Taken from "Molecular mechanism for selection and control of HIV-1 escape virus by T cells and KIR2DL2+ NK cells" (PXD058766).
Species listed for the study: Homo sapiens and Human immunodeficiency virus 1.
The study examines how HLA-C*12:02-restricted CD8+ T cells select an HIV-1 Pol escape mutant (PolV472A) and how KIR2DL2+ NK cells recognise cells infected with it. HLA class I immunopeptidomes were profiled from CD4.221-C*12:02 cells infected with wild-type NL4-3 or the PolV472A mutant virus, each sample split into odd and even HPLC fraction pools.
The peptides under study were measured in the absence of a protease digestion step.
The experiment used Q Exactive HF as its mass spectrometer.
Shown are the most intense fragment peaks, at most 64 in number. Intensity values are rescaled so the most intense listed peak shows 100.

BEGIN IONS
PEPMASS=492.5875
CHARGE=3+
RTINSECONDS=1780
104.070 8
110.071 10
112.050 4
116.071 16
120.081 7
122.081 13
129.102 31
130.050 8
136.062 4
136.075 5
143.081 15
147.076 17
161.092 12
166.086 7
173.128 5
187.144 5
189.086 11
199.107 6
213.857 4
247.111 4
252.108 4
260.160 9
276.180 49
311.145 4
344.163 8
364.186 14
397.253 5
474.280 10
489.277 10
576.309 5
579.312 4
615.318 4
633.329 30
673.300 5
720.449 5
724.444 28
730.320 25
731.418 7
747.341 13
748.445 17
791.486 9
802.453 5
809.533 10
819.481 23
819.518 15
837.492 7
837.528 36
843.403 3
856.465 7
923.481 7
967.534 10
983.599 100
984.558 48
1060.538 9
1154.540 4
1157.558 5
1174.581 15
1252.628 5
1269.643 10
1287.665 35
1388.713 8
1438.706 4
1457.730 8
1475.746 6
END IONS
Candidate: STINHSKESKPTF (confident)
Mods: none
Molecular formula: C64H102N18O22
Error: -0.6 ppm
Explained intensity: 18%
Bonds covered: 8 of 12
Measured neutral mass: 1474.741 Da
Order not fixed by the main ion series: S6-E8, S9-K10, P11-T12
Labelled peaks: 110.071 -> imm H, 120.081 -> imm F, 161.092 -> a2+, 166.086 -> y1+, 189.086 -> b2+, 364.186 -> y3+, 579.312 -> y5+, 923.481 -> y8+, 1060.538 -> y9+, 1157.558 -> y10-NH3+, 1174.581 -> y10+, 1287.665 -> y11+, 1388.713 -> y12+, 1475.746 -> p+